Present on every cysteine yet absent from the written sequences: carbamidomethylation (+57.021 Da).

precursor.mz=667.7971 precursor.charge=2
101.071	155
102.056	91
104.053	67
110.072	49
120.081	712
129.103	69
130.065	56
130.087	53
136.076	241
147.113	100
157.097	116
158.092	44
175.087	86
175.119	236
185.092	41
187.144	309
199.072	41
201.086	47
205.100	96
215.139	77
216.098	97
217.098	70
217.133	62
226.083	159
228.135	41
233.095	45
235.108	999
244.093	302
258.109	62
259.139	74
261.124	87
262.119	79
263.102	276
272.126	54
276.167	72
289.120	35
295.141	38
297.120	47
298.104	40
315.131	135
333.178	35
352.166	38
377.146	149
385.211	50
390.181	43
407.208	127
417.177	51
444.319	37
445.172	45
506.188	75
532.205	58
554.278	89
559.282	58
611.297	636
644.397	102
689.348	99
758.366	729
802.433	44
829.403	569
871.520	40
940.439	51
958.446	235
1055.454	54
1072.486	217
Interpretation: DFNEAFGFMTR - high, 99%
Modifications: none
Formula: C60H83N15O18S
Intensity explained: 72%
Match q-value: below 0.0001
Peaks accounted for: 235.108 is a(2), 758.366 is y(6), 120.081 is imm F, 611.297 is y(5), 829.403 is y(7), 244.093 is int(NE), 263.102 is b(2), 175.119 is y(1), 958.446 is y(8), 1072.486 is y(9), 226.083 is int(NE-H2O), 377.146 is b(3), 315.131 is int(NEA), 407.208 is y(3), 216.098 is int(NE-CO), 205.100 is int(MT-CO), 102.056 is imm E, 554.278 is y(4), 262.119 is int(FN), 506.188 is b(4), 259.139 is y(2)-NH3, 276.167 is y(2), 104.053 is imm M, 1055.454 is y(9)-NH3, 940.439 is y(8)-H2O, 201.086 is int(EA), 297.120 is int(NEA-H2O), 233.095 is int(MT), 158.092 is y(1)-NH3, 390.181 is y(3)-NH3, 352.166 is int(FGF)

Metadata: Digested with trypsin. Peptide fragmentation: HCD.